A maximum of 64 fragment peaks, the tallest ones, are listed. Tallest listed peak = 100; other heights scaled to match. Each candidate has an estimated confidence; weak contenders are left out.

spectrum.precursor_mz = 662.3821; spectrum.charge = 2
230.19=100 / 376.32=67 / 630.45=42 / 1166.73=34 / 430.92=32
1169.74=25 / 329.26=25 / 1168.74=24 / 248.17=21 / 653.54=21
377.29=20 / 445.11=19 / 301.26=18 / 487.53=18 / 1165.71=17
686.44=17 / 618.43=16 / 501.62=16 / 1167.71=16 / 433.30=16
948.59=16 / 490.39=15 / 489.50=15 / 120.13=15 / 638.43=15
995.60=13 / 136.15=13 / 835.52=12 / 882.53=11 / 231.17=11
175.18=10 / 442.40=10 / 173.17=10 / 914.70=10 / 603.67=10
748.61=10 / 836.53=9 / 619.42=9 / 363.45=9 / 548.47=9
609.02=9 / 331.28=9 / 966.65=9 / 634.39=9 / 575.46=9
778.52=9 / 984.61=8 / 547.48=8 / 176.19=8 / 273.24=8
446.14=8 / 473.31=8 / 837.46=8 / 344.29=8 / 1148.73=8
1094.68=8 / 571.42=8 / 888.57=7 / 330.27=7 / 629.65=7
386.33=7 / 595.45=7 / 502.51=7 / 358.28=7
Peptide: (+229.16)-VIEDFDK(+229.16) (prob. 95%)
Modifications: a TMT 6/10/11-plex tag on the N-terminus and a TMT 6/10/11-plex tag on K7; Chemical formula: C55[13C]8H100N10[15N]2O18; Calculated monoisotopic mass: 1322.7488 Da; Explained intensity: 25%; Cleavages seen: 5 of 6; Precursor neutral mass: 1322.750 Da; Order not fixed by the main ion series: F5-D6
Matched peaks: 120.13 is Imm-F | 301.26 is a1 | 329.26 is b1 | 358.28 is y1-H2O | 376.32 is y1 | 442.40 is b2 | 473.31 is y2-H2O | 571.42 is b3 | 638.43 is y3 | 653.54 is precursor-H2O 2+ | 686.44 is b4 | 882.53 is y5 | 948.59 is b6 | 995.60 is y6

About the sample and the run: Organism(s): Homo sapiens. Enzymatic digestion was performed using trypsin. The peptide ions were fragmented by HCD; the mass spectrometer was Orbitrap Fusion. MS2 resolution: low (0.5 m/z tolerance).